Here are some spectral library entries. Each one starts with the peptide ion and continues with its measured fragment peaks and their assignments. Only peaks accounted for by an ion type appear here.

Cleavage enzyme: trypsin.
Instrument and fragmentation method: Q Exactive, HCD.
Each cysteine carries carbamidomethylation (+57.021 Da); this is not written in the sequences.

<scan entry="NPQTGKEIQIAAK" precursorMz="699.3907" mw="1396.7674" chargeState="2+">
<ions>
<ion mz="101.071" intensity="590" assignment="imm(Q)"/>
<ion mz="102.055" intensity="159" assignment="imm(E)"/>
<ion mz="129.102" intensity="753" assignment="y1-H2O"/>
<ion mz="147.112" intensity="777" assignment="y1"/>
<ion mz="184.107" intensity="269" assignment="a2"/>
<ion mz="195.075" intensity="326" assignment="b2-NH3"/>
<ion mz="200.139" intensity="188" assignment="y2-H2O"/>
<ion mz="212.102" intensity="484" assignment="b2"/>
<ion mz="218.149" intensity="378" assignment="y2"/>
<ion mz="289.186" intensity="608" assignment="y3"/>
<ion mz="323.132" intensity="271" assignment="b3-NH3"/>
<ion mz="340.160" intensity="428" assignment="b3"/>
<ion mz="402.269" intensity="524" assignment="y4"/>
<ion mz="530.323" intensity="401" assignment="y5"/>
<ion mz="642.365" intensity="577" assignment="y12²⁺"/>
<ion mz="643.409" intensity="227" assignment="y6"/>
<ion mz="690.378" intensity="252" assignment="p-H2O²⁺"/>
<ion mz="957.567" intensity="975" assignment="y9"/>
<ion mz="1058.610" intensity="999" assignment="y10"/>
</ions>
</scan>
Reliability: very high, 99%

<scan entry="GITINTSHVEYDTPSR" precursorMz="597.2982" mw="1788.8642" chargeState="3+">
<ions>
<ion mz="136.075" intensity="155" assignment="imm(Y)"/>
<ion mz="143.117" intensity="999" assignment="a2"/>
<ion mz="171.112" intensity="337" assignment="b2"/>
<ion mz="175.118" intensity="242" assignment="y1"/>
<ion mz="187.143" intensity="550" assignment="IT-CO internal"/>
<ion mz="200.139" intensity="73" assignment="IN-CO internal"/>
<ion mz="201.122" intensity="142" assignment="VE-CO internal"/>
<ion mz="215.138" intensity="185" assignment="IT internal"/>
<ion mz="216.097" intensity="92" assignment="NT internal"/>
<ion mz="228.133" intensity="84" assignment="IN internal"/>
<ion mz="229.117" intensity="75" assignment="VE internal"/>
<ion mz="237.134" intensity="71" assignment="HV internal"/>
<ion mz="254.149" intensity="148" assignment="b3-H2O"/>
<ion mz="272.159" intensity="172" assignment="b3"/>
<ion mz="326.144" intensity="46" assignment="TSH internal"/>
<ion mz="329.183" intensity="46" assignment="TIN internal"/>
<ion mz="543.254" intensity="50" assignment="y9-H2O²⁺"/>
<ion mz="552.261" intensity="199" assignment="y9²⁺"/>
<ion mz="575.286" intensity="221" assignment="y5"/>
<ion mz="637.302" intensity="53" assignment="y11-H2O²⁺"/>
<ion mz="646.305" intensity="151" assignment="y11²⁺"/>
<ion mz="694.317" intensity="105" assignment="y12-H2O²⁺"/>
<ion mz="694.812" intensity="227" assignment="y12-NH3²⁺"/>
<ion mz="703.321" intensity="620" assignment="y12²⁺"/>
<ion mz="738.350" intensity="351" assignment="y6"/>
<ion mz="751.354" intensity="90" assignment="y13-NH3²⁺"/>
<ion mz="759.863" intensity="224" assignment="y13²⁺"/>
<ion mz="801.384" intensity="69" assignment="y14-H2O²⁺"/>
<ion mz="801.879" intensity="128" assignment="y14-NH3²⁺"/>
<ion mz="810.387" intensity="418" assignment="y14²⁺"/>
<ion mz="849.376" intensity="75" assignment="y7-H2O"/>
<ion mz="858.426" intensity="119" assignment="y15-NH3²⁺"/>
<ion mz="867.392" intensity="730" assignment="y7"/>
<ion mz="966.458" intensity="646" assignment="y8"/>
<ion mz="1103.514" intensity="268" assignment="y9"/>
<ion mz="1190.553" intensity="233" assignment="y10"/>
<ion mz="1291.601" intensity="97" assignment="y11"/>
<ion mz="1405.638" intensity="64" assignment="y12"/>
<ion mz="1406.633" intensity="76" assignment="y12 13C"/>
</ions>
</scan>
Reliability: high, 90%